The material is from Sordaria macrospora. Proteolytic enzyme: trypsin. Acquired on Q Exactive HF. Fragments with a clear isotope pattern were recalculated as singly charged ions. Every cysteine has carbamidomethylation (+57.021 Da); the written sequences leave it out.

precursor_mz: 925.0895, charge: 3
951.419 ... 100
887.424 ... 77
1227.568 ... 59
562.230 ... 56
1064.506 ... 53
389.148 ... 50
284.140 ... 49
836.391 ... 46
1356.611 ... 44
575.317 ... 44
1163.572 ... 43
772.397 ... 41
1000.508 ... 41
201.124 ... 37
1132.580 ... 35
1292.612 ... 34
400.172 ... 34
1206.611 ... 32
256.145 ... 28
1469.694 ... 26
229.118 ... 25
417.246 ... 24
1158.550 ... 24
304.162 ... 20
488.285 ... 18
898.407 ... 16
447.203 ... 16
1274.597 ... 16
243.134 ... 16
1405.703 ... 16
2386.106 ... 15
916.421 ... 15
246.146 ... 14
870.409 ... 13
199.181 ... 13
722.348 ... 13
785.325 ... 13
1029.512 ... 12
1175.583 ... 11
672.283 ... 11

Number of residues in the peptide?
23 residues long.

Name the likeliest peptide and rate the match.
DLCPWYDGPSLLEYLDNM(ox)SALER (confidence 99%)

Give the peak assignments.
[(201.124, "a2"), (229.118, "b2"), (243.134, "int(LE)"), (256.145, "int(PW-CO)"), (284.140, "int(PW)"), (304.162, "y2"), (389.148, "b3"), (417.246, "y3"), (447.203, "int(PWY)"), (488.285, "y4"), (562.230, "int(PWYD)"), (575.317, "y5"), (672.283, "b5"), (722.348, "y6"), (772.397, "y7-CH4SO"), (836.391, "y7"), (887.424, "y8-CH4SO"), (951.419, "y8"), (1000.508, "y9-CH4SO"), (1064.506, "y9"), (1163.572, "y10-CH4SO"), (1227.568, "y10"), (1292.612, "y11-CH4SO"), (1356.611, "y11"), (1405.703, "y12-CH4SO"), (1469.694, "y12")]

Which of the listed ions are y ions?
y2, y3, y4, y5, y6, y7, y8, y9, y10, y11 and y12.

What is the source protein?
Elongation factor 1-alpha (SMACR_03426, A0A8S8ZCE2), residues 503 to 525.